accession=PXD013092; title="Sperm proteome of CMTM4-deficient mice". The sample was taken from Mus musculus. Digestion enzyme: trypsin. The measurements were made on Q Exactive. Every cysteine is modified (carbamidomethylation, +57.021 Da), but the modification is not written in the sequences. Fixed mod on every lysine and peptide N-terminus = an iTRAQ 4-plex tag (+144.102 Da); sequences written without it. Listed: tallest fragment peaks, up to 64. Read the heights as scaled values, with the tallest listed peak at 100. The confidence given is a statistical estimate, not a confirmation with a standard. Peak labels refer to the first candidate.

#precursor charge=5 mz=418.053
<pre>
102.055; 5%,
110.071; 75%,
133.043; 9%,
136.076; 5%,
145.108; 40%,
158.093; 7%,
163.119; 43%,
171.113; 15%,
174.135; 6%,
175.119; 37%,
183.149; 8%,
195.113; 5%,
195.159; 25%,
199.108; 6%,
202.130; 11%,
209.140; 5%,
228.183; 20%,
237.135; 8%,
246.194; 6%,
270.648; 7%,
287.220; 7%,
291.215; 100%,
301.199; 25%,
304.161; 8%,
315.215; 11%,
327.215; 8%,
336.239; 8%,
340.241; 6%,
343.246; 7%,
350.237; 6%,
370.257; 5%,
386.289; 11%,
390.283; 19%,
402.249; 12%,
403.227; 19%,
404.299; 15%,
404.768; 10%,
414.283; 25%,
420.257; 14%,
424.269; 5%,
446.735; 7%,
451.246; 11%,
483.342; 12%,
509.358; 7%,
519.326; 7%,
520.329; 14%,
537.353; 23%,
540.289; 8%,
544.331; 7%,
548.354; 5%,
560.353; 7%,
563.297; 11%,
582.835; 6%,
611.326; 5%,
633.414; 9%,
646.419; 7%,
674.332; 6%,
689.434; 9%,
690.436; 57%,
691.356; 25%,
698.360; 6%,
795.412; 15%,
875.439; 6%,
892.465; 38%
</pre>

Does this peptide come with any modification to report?
No.

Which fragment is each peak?
102.06,Imm-E
110.07,Imm-H
145.11,intact tag
158.09,y1-NH3
175.12,y1
270.65,y4(2+)
304.16,y2
403.23,y3
446.74,y8(2+)
483.34,PLK internal
540.29,y4
582.84,y9(2+)
611.33,y5
698.36,y6
795.41,y7
875.44,y8-NH3
892.47,y8

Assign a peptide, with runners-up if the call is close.
KPPTPLKPPSAHVER [99%]

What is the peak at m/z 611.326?
m/z 611.326: y5, the last 5 residues (AHVER), charge 1+.